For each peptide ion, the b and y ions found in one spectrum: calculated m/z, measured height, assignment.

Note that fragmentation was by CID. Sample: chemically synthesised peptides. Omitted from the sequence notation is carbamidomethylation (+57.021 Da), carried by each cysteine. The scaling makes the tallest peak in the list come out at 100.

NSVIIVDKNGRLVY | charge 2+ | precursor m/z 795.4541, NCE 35
281.150(2)(y2) 301.151(59)(b3) 394.234(1)(y3) 414.235(38)(b4) 425.251(3)(y7²⁺) 492.280(1)(b9²⁺)
520.790(1)(b10²⁺) 527.319(21)(b5) 532.298(6)(y9²⁺) 550.335(5)(y4) 588.840(16)(y10²⁺) 598.841(25)(b11²⁺)
607.356(19)(y5) 626.387(10)(b6) 645.382(27)(y11²⁺) 655.383(16)(b12²⁺) 694.917(20)(y12²⁺) 704.917(58)(b13²⁺)
721.399(45)(y6) 738.433(14)(y13²⁺) 741.414(14)(b7) 849.494(83)(y7) 869.509(3)(b8) 964.521(76)(y8)
983.552(7)(b9) 1040.573(3)(b10) 1063.589(100)(y9) 1176.674(76)(y10) 1196.675(5)(b11) 1289.758(38)(y11)
1309.759(2)(b12) 1388.826(3)(y12)

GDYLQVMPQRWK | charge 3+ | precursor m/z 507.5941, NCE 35
147.113(1)(y1) 167.100(1)(y2²⁺) 173.056(5)(b2) 245.150(1)(y3²⁺) 309.180(1)(y4²⁺) 333.192(1)(y2)
336.119(10)(b3) 357.706(7)(y5²⁺) 423.226(15)(y6²⁺) 449.203(9)(b4) 472.760(34)(y7²⁺) 489.293(11)(y3)
536.790(100)(y8²⁺) 577.262(4)(b5) 593.332(48)(y9²⁺) 594.795(8)(b10²⁺) 617.352(1)(y4) 674.863(82)(y10²⁺)
676.330(20)(b6) 687.835(2)(b11²⁺) 714.405(1)(y5) 732.377(1)(y11²⁺) 807.371(2)(b7) 845.445(1)(y6)
1032.482(1)(b9)

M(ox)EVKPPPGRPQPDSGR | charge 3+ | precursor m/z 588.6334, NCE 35
175.119(1)(y1) 232.140(1)(y2) 252.628(1)(b4²⁺) 266.130(1)(y5²⁺) 277.085(5)(b2) 301.154(1)(b5²⁺)
319.172(12)(y3) 330.159(1)(y6²⁺) 376.154(18)(b3) 378.685(1)(y7²⁺) 398.207(1)(b7²⁺) 434.199(1)(y4)
456.736(1)(y8²⁺) 485.247(1)(y9²⁺) 504.768(3)(b9²⁺) 531.252(1)(y5) 533.773(4)(y10²⁺) 553.295(1)(b10²⁺)
582.299(6)(y11²⁺) 601.301(1)(b5) 617.324(1)(b11²⁺) 630.826(100)(y12²⁺) 659.311(1)(y6) 665.850(1)(b12²⁺)
694.873(21)(y13²⁺) 698.354(1)(b6) 723.364(13)(b13²⁺) 744.408(9)(y14²⁺) 756.363(3)(y7) 766.880(1)(b14²⁺)
795.391(1)(b15²⁺) 795.407(1)(b7) 808.929(1)(y15²⁺) 852.428(1)(b8) 912.465(1)(y8) 969.486(1)(y9)
1008.530(1)(b9) 1066.539(1)(y10) 1105.582(1)(b10) 1163.592(1)(y11) 1260.644(1)(y12) 1487.808(1)(y14)

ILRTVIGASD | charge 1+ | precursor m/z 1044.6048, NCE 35
349.135(1)(y4) 383.277(12)(b3) 462.219(3)(y5) 484.324(8)(b4) 561.288(2)(y6) 583.393(15)(b5)
662.336(2)(y7) 696.477(20)(b6) 753.498(12)(b7) 818.437(26)(y8) 824.535(22)(b8) 911.567(100)(b9)
931.521(14)(y9)

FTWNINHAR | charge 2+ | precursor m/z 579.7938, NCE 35
175.119(9)(y1) 246.156(8)(y2) 249.123(7)(b2) 249.133(7)(y4²⁺) 362.696(4)(y6²⁺) 383.215(13)(y3)
435.203(3)(b3) 455.736(100)(y7²⁺) 497.258(62)(y4) 506.260(27)(y8²⁺) 549.246(26)(b4) 610.342(29)(y5)
662.330(8)(b5) 724.385(44)(y6) 776.373(3)(b6) 910.464(31)(y7) 913.432(8)(b7) 984.469(9)(b8)
1011.512(1)(y8)

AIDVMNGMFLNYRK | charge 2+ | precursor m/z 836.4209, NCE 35
300.155(26)(b3) 303.214(9)(y2) 399.224(15)(b4) 466.277(15)(y3) 486.260(2)(y7²⁺) 514.771(4)(y8²⁺)
530.264(8)(b5) 571.792(11)(y9²⁺) 580.320(38)(y4) 637.313(21)(y10²⁺) 644.307(9)(b6) 686.847(100)(y11²⁺)
693.404(43)(y5) 701.329(11)(b7) 744.360(73)(y12²⁺) 763.368(7)(b13²⁺) 800.902(9)(y13²⁺) 840.473(8)(y6)
971.513(17)(y7) 979.438(6)(b9) 1028.535(59)(y8) 1092.522(5)(b10) 1142.578(68)(y9) 1206.565(3)(b11)
1273.618(52)(y10) 1369.628(4)(b12) 1372.686(4)(y11) 1487.713(8)(y12) 1525.729(5)(b13)

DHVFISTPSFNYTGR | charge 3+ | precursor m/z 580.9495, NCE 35
167.098(1)(y3²⁺) 175.119(2)(y1) 176.584(1)(b3²⁺) 232.140(3)(y2) 250.119(1)(b4²⁺) 253.093(1)(b2)
305.651(1)(y5²⁺) 306.661(1)(b5²⁺) 333.188(9)(y3) 350.177(1)(b6²⁺) 352.162(3)(b3) 379.185(5)(y6²⁺)
400.701(4)(b7²⁺) 449.227(5)(b8²⁺) 471.227(100)(y8²⁺) 492.743(6)(b9²⁺) 496.251(16)(y4) 499.230(5)(b4)
521.751(14)(y9²⁺) 565.267(11)(y10²⁺) 566.277(12)(b10²⁺) 610.294(17)(y5) 612.314(10)(b5) 621.809(2)(y11²⁺)
623.299(8)(b11²⁺) 695.344(3)(y12²⁺) 699.346(8)(b6) 704.830(13)(b12²⁺) 744.878(2)(y13²⁺) 757.363(10)(y6)
800.394(26)(b7) 813.407(1)(y14²⁺) 844.395(6)(y7) 897.446(1)(b8) 941.448(12)(y8) 984.479(3)(b9)
1042.495(1)(y9) 1129.527(1)(y10) 1131.547(1)(b10) 1242.611(1)(y11) 1245.590(1)(b11)

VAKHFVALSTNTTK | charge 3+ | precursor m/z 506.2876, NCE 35
147.113(1)(y1) 171.113(6)(b2) 175.108(1)(y3²⁺) 232.129(1)(y4²⁺) 248.160(1)(y2) 282.653(1)(y5²⁺)
292.171(4)(b5²⁺) 299.208(1)(b3) 326.169(6)(y6²⁺) 341.705(50)(b6²⁺) 349.208(3)(y3) 377.224(27)(b7²⁺)
382.711(10)(y7²⁺) 418.230(10)(y8²⁺) 433.766(79)(b8²⁺) 436.267(7)(b4) 463.251(29)(y4) 477.282(41)(b9²⁺)
541.298(5)(y10²⁺) 564.299(53)(y5) 583.335(23)(b5) 609.828(10)(y11²⁺) 635.351(7)(b12²⁺) 651.331(100)(y6)
673.875(35)(y12²⁺) 682.404(12)(b6) 685.875(15)(b13²⁺) 709.394(20)(y13²⁺) 753.441(12)(b7) 764.415(23)(y7)
835.452(38)(y8) 866.525(4)(b8) 934.520(2)(y9) 953.557(1)(b9) 1081.589(1)(y10)